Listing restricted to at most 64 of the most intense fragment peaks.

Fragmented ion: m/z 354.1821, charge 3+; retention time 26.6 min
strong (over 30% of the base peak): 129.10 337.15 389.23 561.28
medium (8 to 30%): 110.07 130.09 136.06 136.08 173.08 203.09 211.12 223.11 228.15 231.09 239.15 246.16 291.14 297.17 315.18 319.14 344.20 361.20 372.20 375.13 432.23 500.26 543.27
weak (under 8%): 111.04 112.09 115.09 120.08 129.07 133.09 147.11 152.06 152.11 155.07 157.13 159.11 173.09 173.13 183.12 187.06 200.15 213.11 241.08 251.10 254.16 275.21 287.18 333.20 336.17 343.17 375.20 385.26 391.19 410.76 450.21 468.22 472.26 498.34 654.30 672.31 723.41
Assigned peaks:
m/z 361.20: y2+ +RW
m/z 432.23: y3+ +A
m/z 561.28: y4+ +E
m/z 228.15: b2+ +RA
m/z 315.18: b3+ +S
m/z 372.20: b4+ +G
m/z 500.26: b5+ +Q
m/z 543.27: y4-H2O+
m/z 672.31: y5-NH3+
m/z 336.17: y5-H2O++
m/z 211.12: b2-NH3+
m/z 297.17: b3-H2O+
m/z 200.15: a2+
m/z 287.18: a3+
m/z 344.20: a4+
m/z 472.26: a5+
m/z 112.09: R-NH3 immonium
Match: RASGQEARW [0.99]
Formula: C44H69N17O14
Monoisotopic mass: 1059.5210 Da
Matched intensity: 29%
Backbone bonds with an ion: 6 of 8
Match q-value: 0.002
Taxon: Homo sapiens
Order taken from the database: R1-A2, R8-W9

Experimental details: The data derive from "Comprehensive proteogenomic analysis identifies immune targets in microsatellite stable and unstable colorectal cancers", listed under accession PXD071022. Biological source: Homo sapiens. Recorded for this sample: material: primary tumor tissue (colon); clinical group: gastrointestinal stromal tumor; extract: HLA class I peptides (W6/32 immunoprecipitation). The peptides were not produced by a protease digestion step. Spectra from Orbitrap Ascend.